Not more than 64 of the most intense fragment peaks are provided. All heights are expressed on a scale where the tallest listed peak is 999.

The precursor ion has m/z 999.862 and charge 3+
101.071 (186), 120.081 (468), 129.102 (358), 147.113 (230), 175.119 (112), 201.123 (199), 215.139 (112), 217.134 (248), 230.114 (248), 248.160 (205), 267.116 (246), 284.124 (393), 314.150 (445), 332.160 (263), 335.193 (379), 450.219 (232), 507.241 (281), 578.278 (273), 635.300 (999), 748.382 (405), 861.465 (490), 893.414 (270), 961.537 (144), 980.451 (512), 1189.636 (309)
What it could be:
- KAETNMAFSPFSIASLLTQVLLGAGDSTK: probable
Modifications: none
Bonds covered: 12 of 28
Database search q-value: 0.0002
Precursor neutral mass: 2996.564 Da
Fragment assignments:
- 101.071: immonium Q
- 120.081: immonium F
- 129.102: y1-H2O
- 147.113: y1
- 201.123: internal-SI
- 215.139: internal-LT
- 230.114: internal-TQ
- 248.160: y2
- 314.150: internal-FSP-H2O
- 332.160: internal-FSP
- 335.193: y3
- 450.219: y4
- 507.241: y5
- 578.278: y6
- 635.300: y7
- 748.382: y8
- 861.465: y9
- 893.414: b8
- 980.451: b9
- 1189.636: y12

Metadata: The sample under study is from Rattus norvegicus. Sample conditions: method: nanoLC-MS/MS, data-dependent acquisition, label-free. Proteolysis was carried out with trypsin.